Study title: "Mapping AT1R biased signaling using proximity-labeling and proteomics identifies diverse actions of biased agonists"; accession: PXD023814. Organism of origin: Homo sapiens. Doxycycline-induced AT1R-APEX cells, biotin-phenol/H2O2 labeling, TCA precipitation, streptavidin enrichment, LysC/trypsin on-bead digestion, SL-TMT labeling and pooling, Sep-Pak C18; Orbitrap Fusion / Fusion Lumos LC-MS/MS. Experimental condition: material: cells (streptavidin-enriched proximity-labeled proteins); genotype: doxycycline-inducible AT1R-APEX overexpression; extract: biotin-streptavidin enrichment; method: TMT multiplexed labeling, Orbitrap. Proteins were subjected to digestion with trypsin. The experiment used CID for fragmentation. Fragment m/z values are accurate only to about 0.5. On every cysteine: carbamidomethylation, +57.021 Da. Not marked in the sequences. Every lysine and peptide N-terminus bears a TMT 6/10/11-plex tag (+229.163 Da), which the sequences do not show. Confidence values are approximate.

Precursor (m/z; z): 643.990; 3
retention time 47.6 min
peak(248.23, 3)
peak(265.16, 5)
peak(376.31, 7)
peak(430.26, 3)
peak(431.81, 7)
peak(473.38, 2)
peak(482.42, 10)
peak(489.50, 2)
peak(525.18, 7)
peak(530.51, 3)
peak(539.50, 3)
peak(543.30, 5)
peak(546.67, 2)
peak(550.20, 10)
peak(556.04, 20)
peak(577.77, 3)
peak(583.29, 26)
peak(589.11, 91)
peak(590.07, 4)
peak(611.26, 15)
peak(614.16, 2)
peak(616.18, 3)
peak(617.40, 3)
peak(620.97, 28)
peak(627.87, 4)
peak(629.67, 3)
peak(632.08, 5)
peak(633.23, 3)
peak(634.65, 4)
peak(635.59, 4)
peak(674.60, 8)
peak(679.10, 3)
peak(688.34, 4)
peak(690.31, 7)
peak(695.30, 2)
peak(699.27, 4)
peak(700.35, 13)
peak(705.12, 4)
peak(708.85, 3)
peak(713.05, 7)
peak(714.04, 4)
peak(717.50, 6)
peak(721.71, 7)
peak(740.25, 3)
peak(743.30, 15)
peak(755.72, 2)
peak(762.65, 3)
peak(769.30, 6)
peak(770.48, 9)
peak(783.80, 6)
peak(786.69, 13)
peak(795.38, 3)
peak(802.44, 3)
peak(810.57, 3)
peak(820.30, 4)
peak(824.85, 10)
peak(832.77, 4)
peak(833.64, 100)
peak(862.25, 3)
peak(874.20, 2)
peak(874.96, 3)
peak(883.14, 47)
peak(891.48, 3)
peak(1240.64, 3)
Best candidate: GANAVGYTNYPDNVVF
Confidence in the match: highly likely
Modifications: only the fixed ones | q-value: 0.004 | From protein: Pyruvate carboxylase, mitochondrial (PC, P11498) | Neutral mass: 1928.948 Da | Termini: one end was not made by the enzyme
Labelled peaks:
ion	m/z
y2	265.16
b8(2+)	482.42
b4	543.30
b10(2+)	620.97
y6	690.31
b6	699.27
b14-H2O(2+) or b14-NH3(2+)	824.85
b14(2+)	833.64
b15(2+)	883.14
b10	1240.64